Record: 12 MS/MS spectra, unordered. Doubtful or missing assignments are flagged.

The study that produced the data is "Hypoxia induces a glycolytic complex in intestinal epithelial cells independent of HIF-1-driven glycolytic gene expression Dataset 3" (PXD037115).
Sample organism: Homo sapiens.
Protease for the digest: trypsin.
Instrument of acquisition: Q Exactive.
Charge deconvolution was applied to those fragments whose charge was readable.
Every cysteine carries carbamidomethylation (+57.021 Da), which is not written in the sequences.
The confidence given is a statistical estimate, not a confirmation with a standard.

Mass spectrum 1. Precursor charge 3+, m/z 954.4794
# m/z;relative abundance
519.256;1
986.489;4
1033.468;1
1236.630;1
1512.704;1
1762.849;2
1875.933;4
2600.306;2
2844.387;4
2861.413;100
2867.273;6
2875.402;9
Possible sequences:
#1 FNKEQQNAFYEILHLPNLTEEQR (prob. 90%)
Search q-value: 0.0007 | Taxon: Staphylococcus aureus | Precursor neutral mass: 2860.416 Da
Peak identities: 986.49 (y8), 1236.63 (y10), 2600.31 (y21), 519.26 (b4), 1512.70 (b12), 1762.85 (b14), 1875.93 (b15), 2861.41 (precursor)

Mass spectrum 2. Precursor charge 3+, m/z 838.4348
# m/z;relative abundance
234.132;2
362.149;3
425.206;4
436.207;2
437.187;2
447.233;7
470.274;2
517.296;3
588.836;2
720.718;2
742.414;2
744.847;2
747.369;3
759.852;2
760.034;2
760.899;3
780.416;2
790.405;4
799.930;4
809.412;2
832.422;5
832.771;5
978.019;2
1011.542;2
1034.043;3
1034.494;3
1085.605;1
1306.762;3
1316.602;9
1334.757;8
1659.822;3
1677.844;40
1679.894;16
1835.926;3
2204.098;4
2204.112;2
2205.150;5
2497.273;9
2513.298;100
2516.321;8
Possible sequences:
#1 LAERPYIIAGLHFDQEVNHYK (prob. 90%)
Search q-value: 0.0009 | Taxon: Homo sapiens | Precursor neutral mass: 2512.283 Da
Peak identities: 447.23 (y3), 1316.60 (y10), 470.27 (b4), 1334.76 (b12), 1034.04 (b18 2+), 2204.11 (b19), 790.41 (b14-NH3 2+), 1835.93 (b16-H2O), 1306.76 (a12), 832.42 (precursor-H2O 3+), 832.77 (precursor-NH3 3+), 2513.30 (precursor)

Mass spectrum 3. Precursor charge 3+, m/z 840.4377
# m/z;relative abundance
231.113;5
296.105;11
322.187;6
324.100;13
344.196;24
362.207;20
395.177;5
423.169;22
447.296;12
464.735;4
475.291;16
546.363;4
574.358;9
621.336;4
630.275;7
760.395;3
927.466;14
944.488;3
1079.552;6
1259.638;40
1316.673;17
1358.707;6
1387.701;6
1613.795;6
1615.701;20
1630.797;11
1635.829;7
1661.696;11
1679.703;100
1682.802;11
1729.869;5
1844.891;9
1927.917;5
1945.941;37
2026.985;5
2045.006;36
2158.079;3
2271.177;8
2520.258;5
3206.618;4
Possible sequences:
#1 FTLIVTDVNEAPQFSQHVFQAK (prob. 99%)
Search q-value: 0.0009 | Taxon: Homo sapiens | Precursor neutral mass: 2518.291 Da
Peak identities: 944.49 (y8), 1316.67 (y11), 1387.70 (y12), 1630.80 (y14), 1729.87 (y15), 1844.89 (y16), 1945.94 (y17), 2045.01 (y18), 2158.08 (y19), 1079.55 (y19 2+), 2271.18 (y20), 362.21 (b3), 475.29 (b4), 574.36 (b5), 927.47 (y8-NH3), 231.11 (b2-H2O), 344.20 (b3-H2O), 447.30 (a4), 546.36 (a5)

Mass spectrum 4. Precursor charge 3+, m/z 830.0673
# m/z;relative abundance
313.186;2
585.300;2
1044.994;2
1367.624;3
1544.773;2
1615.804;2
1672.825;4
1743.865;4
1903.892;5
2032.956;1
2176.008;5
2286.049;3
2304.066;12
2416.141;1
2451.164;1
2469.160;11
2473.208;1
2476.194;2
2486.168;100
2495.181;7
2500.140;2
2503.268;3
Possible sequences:
#1 ALQSGQCAGAALDVFTEEPPRDR (prob. 90%)
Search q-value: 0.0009 | Taxon: Homo sapiens | Precursor neutral mass: 2487.180 Da
Peak identities: 1544.77 (y13), 1615.80 (y14), 1672.83 (y15), 1743.87 (y16), 1903.89 (y17), 1044.99 (y19 2+), 2176.01 (y20), 2304.07 (y21), 313.19 (b3), 585.30 (b6), 2286.05 (y21-H2O)

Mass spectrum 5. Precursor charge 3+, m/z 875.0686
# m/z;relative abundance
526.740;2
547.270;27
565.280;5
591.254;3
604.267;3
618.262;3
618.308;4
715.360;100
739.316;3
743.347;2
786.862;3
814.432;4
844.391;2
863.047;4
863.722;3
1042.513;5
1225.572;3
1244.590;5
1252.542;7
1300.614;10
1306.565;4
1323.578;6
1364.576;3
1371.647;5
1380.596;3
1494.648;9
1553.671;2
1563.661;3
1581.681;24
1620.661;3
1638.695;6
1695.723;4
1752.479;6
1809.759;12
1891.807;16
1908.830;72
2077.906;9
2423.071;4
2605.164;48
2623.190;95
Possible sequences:
#1 SLADYRTEDSNAGNSGGNVPAPDSTK (prob. 99%)
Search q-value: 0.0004 | Taxon: Homo sapiens | Precursor neutral mass: 2622.184 Da
Peak identities: 547.27 (y5), 618.31 (y6), 715.36 (y7), 814.43 (y8), 1042.51 (y11), 565.28 (y12 2+), 1300.61 (y14), 1371.65 (y15), 743.35 (y16 2+), 786.86 (y17 2+), 844.39 (y18 2+), 2423.07 (y24), 1252.54 (b11), 1323.58 (b12), 1380.60 (b13), 1494.65 (b14), 1581.68 (b15), 1638.70 (b16), 1695.72 (b17), 1809.76 (b18), 1908.83 (b19), 1225.57 (y13-H2O), 618.26 (b11-NH3 2+), 1306.57 (b12-NH3), 739.32 (b14-NH3 2+), 1563.66 (b15-H2O), 1620.66 (b16-H2O), 1891.81 (b19-NH3), 1553.67 (a15), 2623.19 (precursor)

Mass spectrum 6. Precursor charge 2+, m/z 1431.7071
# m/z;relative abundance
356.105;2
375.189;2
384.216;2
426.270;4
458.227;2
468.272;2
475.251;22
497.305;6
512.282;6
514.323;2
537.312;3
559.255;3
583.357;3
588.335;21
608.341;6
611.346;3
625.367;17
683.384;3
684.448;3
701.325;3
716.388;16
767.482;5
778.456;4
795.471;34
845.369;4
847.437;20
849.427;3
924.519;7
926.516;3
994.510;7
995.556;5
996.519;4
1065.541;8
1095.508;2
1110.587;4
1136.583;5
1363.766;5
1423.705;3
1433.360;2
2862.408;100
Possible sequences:
#1 IAAQLQGIEADMLDQEAAFMQIQEAK (prob. 99%)
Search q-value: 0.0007 | Taxon: Homo sapiens | Precursor neutral mass: 2861.400 Da
Peak identities: 475.25 (y4), 588.34 (y5), 716.39 (y6), 847.44 (y7), 994.51 (y8), 1065.54 (y9), 1136.58 (y10), 497.31 (b5), 625.37 (b6), 795.47 (b8), 924.52 (b9), 995.56 (b10), 1110.59 (b11), 458.23 (y4-NH3), 608.34 (b6-NH3), 778.46 (b8-NH3), 767.48 (a8), 2862.41 (precursor)

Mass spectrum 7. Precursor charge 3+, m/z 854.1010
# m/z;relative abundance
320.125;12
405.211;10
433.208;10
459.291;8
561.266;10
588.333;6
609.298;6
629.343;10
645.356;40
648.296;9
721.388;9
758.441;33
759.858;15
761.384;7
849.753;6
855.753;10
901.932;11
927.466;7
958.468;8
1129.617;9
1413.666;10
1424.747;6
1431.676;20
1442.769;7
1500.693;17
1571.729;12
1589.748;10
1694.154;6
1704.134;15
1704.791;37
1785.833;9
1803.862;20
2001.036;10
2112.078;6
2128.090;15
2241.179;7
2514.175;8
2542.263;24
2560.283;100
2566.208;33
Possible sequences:
#1 TSFVLPLMPSALPDTEKTADAEAR (prob. 60%)
#2 something else (prob. 40%)
Precursor neutral mass: 2559.281 Da
Peak identities: 561.27 (y5), 901.93 (y17 2+), 958.47 (y18 2+), 645.36 (b6), 758.44 (b7), 1785.83 (y17-NH3), 2560.28 (precursor)

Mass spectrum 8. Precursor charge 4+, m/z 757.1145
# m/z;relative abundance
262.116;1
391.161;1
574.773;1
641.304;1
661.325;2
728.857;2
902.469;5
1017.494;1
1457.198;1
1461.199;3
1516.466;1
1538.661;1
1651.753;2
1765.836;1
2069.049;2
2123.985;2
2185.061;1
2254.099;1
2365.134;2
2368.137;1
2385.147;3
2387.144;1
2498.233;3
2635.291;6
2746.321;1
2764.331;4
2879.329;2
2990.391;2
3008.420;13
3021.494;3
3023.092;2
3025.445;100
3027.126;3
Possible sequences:
#1 NFEHLNSDFDRYLLLMDLQDRNEK (prob. 99%)
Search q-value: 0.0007 | Taxon: Homo sapiens | Precursor neutral mass: 3024.429 Da
Peak identities: 661.33 (y5), 902.47 (y7), 1017.49 (y8), 574.77 (y9 2+), 2069.05 (y16), 2385.15 (y19), 2498.23 (y20), 2635.29 (y21), 2764.33 (y22), 262.12 (b2), 391.16 (b3), 641.30 (b5), 1538.66 (b12), 1651.75 (b13), 2123.99 (b17), 2365.13 (b19), 2879.33 (b23), 2254.10 (y18-NH3), 2368.14 (y19-NH3), 2746.32 (y22-H2O), 3025.45 (precursor)

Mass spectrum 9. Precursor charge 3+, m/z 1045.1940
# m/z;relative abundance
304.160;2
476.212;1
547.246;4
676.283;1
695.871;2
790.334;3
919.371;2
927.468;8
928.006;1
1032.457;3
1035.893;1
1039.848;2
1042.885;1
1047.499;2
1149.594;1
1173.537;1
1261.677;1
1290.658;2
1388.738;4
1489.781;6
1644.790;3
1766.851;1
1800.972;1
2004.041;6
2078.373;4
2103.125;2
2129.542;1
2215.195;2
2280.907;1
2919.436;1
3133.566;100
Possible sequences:
#1 SILQM[Oxidation]SLDHHIVTPLTSLVIENEAGDER (prob. 90%)
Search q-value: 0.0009 | Taxon: Homo sapiens | Precursor neutral mass: 3132.560 Da
Peak identities: 304.16 (y2), 476.21 (y4), 547.25 (y5), 676.28 (y6), 790.33 (y7), 919.37 (y8), 1032.46 (y9), 695.87 (b12 2+), 2215.20 (b20), 3133.57 (precursor)

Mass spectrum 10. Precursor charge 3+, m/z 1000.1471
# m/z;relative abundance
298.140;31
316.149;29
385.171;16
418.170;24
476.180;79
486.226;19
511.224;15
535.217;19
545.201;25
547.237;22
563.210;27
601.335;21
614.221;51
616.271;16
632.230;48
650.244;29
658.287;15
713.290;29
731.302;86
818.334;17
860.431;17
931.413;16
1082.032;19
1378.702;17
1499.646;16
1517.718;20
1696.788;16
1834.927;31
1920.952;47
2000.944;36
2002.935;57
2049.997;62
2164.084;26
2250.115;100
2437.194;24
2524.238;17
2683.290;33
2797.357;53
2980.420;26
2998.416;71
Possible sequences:
#1 DSICSSVSLESSAAETQEEMLQVLKEK (prob. 90%)
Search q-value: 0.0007 | Taxon: Homo sapiens | Precursor neutral mass: 2997.419 Da
Peak identities: 1920.95 (y17), 2050.00 (y18), 2250.12 (y20), 2683.29 (y24), 316.15 (b3), 476.18 (b4), 563.21 (b5), 650.24 (b6), 298.14 (b3-H2O), 545.20 (b5-H2O), 632.23 (b6-H2O), 731.30 (b7-H2O), 818.33 (b8-H2O), 931.41 (b9-H2O), 535.22 (a5), 2998.42 (precursor)

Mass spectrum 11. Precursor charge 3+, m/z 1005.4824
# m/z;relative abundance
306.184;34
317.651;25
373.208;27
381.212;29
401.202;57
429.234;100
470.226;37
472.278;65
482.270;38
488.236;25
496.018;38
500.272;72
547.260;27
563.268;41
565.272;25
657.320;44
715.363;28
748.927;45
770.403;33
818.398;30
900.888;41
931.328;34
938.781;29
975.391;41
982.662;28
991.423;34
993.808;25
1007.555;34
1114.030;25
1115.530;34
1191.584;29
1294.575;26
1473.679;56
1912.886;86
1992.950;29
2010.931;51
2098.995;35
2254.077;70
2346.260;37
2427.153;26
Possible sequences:
#1 SLVEASSSGVSVLSLCEKGDAMIMEETGK (prob. 60%)
#2 something else (prob. 40%)
Precursor neutral mass: 3013.425 Da
Peak identities: 563.27 (y5), 2254.08 (y21), 938.78 (y27 3+), 429.23 (b4), 500.27 (b5), 1992.95 (y18-H2O), 472.28 (a5)

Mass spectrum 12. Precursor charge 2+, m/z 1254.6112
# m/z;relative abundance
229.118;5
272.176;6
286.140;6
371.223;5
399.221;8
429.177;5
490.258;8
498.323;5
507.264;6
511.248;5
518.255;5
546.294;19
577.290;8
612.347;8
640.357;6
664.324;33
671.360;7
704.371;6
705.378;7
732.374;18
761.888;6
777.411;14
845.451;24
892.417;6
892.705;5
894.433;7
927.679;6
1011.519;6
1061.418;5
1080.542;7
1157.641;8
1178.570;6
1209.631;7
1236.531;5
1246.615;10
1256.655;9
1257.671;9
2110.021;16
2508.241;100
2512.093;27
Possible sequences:
#1 DLGIFWLNAAETWVDISSNTAGK (prob. 90%)
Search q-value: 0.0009 | Taxon: Homo sapiens | Precursor neutral mass: 2507.208 Da
Peak identities: 490.26 (y5), 577.29 (y6), 664.32 (y7), 777.41 (y8), 2110.02 (y19), 229.12 (b2), 286.14 (b3), 399.22 (b4), 546.29 (b5), 732.37 (b6), 845.45 (b7), 704.37 (a6), 2508.24 (precursor)